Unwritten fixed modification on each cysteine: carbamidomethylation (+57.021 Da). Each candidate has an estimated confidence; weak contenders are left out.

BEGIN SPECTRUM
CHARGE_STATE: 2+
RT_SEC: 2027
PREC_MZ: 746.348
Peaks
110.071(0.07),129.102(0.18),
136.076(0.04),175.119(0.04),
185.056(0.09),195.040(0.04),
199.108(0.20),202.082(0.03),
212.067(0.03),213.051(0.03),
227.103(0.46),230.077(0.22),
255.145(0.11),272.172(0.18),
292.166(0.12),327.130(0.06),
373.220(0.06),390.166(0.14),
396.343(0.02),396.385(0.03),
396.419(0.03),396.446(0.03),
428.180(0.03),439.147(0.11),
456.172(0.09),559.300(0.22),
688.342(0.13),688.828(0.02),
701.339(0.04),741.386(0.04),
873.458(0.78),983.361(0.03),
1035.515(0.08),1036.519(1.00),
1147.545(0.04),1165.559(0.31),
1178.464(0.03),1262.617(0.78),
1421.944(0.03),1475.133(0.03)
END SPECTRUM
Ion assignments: 1036.519 = y8, 873.458 = y7, 1262.617 = y10, 227.103 = int PE, 1165.559 = y9, 559.300 = y4, 230.077 = b2, 199.108 = int TP, 272.172 = y2, 390.166 = int PEY, 688.342 = y5, 292.166 = int YK, 255.145 = y2-17, 439.147 = b4-17, 456.172 = b4, 327.130 = b3, 373.220 = y3, 1147.545 = y9-18, 175.119 = y1, 136.076 = Imm-Y, 428.180 = a4, 212.067 = b2-18, 202.082 = a2, 213.051 = b2-17, 688.828 = y11(2+)
Rank 1: DNPEYKGEWTPR, firm
Formula: C66H94N18O22
Cleavages seen: 10 of 11
Neutral mass: 1490.681 Da

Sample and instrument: The sample is from Schistosoma mansoni. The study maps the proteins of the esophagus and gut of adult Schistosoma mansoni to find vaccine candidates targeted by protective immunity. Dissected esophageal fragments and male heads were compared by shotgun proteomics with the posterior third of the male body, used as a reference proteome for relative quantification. The sample: material: esophageal fragment; time: adult, 45 days after mouse infection. Cleaved with trypsin.